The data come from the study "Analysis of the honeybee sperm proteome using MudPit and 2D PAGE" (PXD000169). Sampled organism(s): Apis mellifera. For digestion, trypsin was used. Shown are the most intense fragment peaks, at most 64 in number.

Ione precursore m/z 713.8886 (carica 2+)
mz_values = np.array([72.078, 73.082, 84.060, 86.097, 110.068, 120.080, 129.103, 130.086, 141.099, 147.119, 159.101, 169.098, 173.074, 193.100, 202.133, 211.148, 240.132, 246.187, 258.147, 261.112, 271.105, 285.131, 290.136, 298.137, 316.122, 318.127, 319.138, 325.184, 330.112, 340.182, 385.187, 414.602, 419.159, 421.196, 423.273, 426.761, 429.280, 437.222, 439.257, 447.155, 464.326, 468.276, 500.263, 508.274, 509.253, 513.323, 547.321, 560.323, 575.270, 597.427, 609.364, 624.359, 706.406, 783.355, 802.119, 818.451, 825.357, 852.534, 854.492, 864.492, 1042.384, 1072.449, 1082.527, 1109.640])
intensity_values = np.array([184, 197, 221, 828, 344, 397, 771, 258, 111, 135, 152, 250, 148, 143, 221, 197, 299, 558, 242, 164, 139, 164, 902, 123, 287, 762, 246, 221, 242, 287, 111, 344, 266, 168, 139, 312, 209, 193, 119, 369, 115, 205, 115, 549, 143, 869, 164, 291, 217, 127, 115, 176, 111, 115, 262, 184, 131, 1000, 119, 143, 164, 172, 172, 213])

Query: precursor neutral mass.
First m/z − 1.00728, then × 2: 1425.763 Da.

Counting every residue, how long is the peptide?
Length: 12 residues.

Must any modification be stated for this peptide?
Negative.

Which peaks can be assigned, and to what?
| m/z | ion |
|---|---|
| 246.187 | y2 +VK |
| 513.323 | y5 +PAV |
| 852.534 | y8 +PLE |
| 426.761 | y8++ |
| 1109.640 | y10 +EK |
| 318.127 | b2 +MW |
| 447.155 | b3 +E |
| 575.270 | b4 +K |
| 1082.527 | b9 |
| 129.103 | y1-H2O |
| 130.086 | y1-NH3 |
| 624.359 | y6-H2O |
| 290.136 | a2 |
| 419.159 | a3 |
| 141.099 | int PA-CO |
| 169.098 | int PA |
| 240.132 | int EK-H2O |
| 258.147 | int EK |
| 298.137 | int EPA |
| 316.122 | int WE |
| 340.182 | int PLE |
| 468.276 | int EKPL |
| 508.274 | int PLEPA |
| 72.078 | V immonium |
| 86.097 | L/I immonium |

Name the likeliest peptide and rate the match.
MWEKPLEPAVVK
P(correct): 99%
Alternative assignments: none found